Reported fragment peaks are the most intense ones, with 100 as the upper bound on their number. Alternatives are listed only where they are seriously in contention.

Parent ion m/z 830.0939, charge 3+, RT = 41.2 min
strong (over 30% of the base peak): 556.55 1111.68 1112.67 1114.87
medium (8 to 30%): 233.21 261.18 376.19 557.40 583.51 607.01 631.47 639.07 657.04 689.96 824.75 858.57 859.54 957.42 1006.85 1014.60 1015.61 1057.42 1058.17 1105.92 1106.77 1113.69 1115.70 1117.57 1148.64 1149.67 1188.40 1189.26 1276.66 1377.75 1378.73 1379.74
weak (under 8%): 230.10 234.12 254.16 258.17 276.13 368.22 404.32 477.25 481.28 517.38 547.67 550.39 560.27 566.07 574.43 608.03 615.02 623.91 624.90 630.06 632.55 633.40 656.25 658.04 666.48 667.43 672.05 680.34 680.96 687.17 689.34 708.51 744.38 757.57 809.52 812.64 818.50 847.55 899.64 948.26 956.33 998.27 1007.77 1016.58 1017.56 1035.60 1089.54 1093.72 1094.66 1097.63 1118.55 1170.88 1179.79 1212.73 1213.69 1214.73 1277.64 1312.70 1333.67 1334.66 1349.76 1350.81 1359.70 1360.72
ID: IFDTTLRDGEQTPGVNLNLQEK (confidence 99%)
Modifications: none
Error: -0.3 ppm
Intensity explained: 61%
Backbone bonds with an ion: 15 of 21
Source protein: 2-isopropylmalate synthase (leuA, B8I1T7)
Peak labels: 276.13 = y2+ | 404.32 = y3+ | 517.38 = y4+ | 631.47 = y5+ | 858.57 = y7+ | 1014.60 = y9+ | 1111.68 = y10+ | 556.55 = y10++ | 1212.73 = y11+ | 607.01 = y11++ | 899.64 = y16++ | 1006.85 = y18++ | 1057.42 = y19++ | 1114.87 = y20++ | 1188.40 = y21++ | 261.18 = b2+ | 376.19 = b3+ | 477.25 = b4+ | 847.55 = b7+ | 1148.64 = b10+ | 1276.66 = b11+ | 639.07 = b11++ | 1377.75 = b12+ | 258.17 = y2-H2O+ | 1093.72 = y10-H2O+ | 1094.66 = y10-NH3+ | 1359.70 = b12-H2O+ | 1360.72 = b12-NH3+ | 233.21 = a2+ | 859.54 = y7+ M+1 | 1015.61 = y9+ M+1 | 1112.67 = y10+ M+1 | 1149.67 = b10+ M+1 | 1213.69 = y11+ M+1 | 1277.64 = b11+ M+1 | 1378.73 = b12+ M+1

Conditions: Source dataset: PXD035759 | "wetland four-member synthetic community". Sample conditions: organism: Ruminiclostridium cellulolyticum + Desulfovibrio vulgaris + Methanospirillum hungatei + Methanosaeta concilii; strain: H10 + Hildenborough + JF-1 + GP6; material: cells (quad-culture cell pellet); medium: modified VM medium with 10 g/L cellulose. Protease used: trypsin. MS instrument: LTQ Orbitrap Elite | fragmentation: HCD. Fragment tolerance: 0.5 m/z.